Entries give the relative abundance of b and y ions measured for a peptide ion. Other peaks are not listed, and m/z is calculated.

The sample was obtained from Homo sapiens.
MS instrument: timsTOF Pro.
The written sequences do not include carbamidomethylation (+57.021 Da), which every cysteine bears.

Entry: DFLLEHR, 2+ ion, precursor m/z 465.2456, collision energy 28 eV
263.103 [35.5] [b2]
312.178 [30.5] [y2]
441.220 [35.9] [y3]
554.305 [77.2] [y4]
667.389 [100.0] [y5]

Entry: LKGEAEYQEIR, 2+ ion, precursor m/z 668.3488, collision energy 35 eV
417.246 [44.4] [y3]
499.287 [88.9] [b5]
545.304 [50.4] [y4]
708.367 [79.5] [y5]
837.410 [50.4] [y6]
908.447 [58.1] [y7]
1037.490 [95.7] [y8]
1048.495 [65.8] [b9]
1094.511 [100.0] [y9]
1222.606 [59.0] [y10]

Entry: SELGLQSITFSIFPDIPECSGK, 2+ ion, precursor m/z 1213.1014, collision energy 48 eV
500.271 [100.0] [b5]
677.292 [67.6] [y6]
715.362 [92.4] [b7]
790.376 [58.1] [y7]
828.446 [79.1] [b8]
929.494 [19.0] [b9]
1002.456 [40.0] [y9]
1076.562 [46.7] [b10]
1149.525 [20.0] [y10]
1349.641 [63.8] [y12]
1597.757 [81.0] [y14]

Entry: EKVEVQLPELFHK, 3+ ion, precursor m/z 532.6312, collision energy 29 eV
258.145 [90.2] [b2]
284.172 [100.0] [y2]
357.213 [60.9] [b3]
385.713 [8.3] [y6++]
431.240 [53.4] [y3]
442.255 [98.5] [y7++]
486.256 [41.4] [b4]
544.324 [98.5] [y4]
585.324 [36.8] [b5]
673.367 [21.8] [y5]
713.383 [29.3] [b6]
770.420 [73.7] [y6]
826.467 [54.9] [b7]

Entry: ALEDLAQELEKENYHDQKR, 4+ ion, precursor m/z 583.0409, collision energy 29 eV
303.214 [63.6] [y2]
314.171 [55.2] [b3]
431.272 [69.5] [y3]
545.257 [100.0] [y8++]
546.299 [45.5] [y4]
609.305 [53.2] [y9++]
673.826 [58.4] [y10++]
683.358 [55.9] [y5]
730.368 [50.0] [y11++]
794.889 [64.9] [y12++]
846.422 [39.6] [y6]
858.919 [72.1] [y13++]
894.437 [77.9] [y14++]
950.979 [33.1] [y15++]
960.465 [57.8] [y7]
1008.493 [48.0] [y16++]
1089.507 [44.2] [y8]
1217.602 [50.6] [y9]